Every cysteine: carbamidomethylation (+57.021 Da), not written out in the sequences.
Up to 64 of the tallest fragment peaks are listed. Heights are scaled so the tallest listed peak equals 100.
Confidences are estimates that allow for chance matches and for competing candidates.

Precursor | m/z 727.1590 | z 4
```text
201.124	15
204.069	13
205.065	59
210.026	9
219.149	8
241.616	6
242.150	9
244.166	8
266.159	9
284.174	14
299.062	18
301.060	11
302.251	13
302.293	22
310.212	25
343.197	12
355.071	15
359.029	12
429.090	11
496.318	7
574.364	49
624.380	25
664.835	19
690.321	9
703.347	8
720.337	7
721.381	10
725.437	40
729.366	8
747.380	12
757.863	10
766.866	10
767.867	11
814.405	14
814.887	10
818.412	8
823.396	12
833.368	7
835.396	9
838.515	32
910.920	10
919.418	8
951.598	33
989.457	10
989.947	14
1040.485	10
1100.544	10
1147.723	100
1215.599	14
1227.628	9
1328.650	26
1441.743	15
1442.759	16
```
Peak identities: y2+ 284.174; y4+ 496.318; y6+ 624.380; y7+ 725.437; y8+ 838.515; y9+ 951.598; y11+ 1147.723; y11++ 574.364; b2+ 205.065; b7+ 747.380; b14++ 766.866; b15++ 823.396; y2-H2O+ 266.159; b7-H2O+ 729.366; b14-H2O++ 757.863; b15-H2O++ 814.405; b15-NH3++ 814.887; internal-AGI 242.150; internal-IPV 310.212; internal-TAGI 343.197
Best candidate: GM[Oxidation]LTATRPWSWTAGIIPVLLTGALVHK
Confidence in the match: very likely, 90%
Formula: C135H217N35O34S | Precursor error: +0.7 ppm | Matched intensity: 56% | Bonds covered: 11 of 26 | Taxon: Ectocarpus siliculosus | Measured neutral mass: 2904.607 Da | Order not shown by the fragments: G1-M2, L3-R7, P8-G14, P17-V18, G22-A23, L24-V25, H26-K27

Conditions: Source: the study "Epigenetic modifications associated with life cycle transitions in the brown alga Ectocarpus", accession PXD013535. The biological material was derived from Ectocarpus siliculosus. Experimental condition: strain: Ec32; material: histones from isolated nuclei; extract: acid-extracted histones, SDS-PAGE gel band, protease digest. The proteins were cleaved with trypsin. The fragmentation method was HCD, and the measurements were made on Q Exactive HF-X.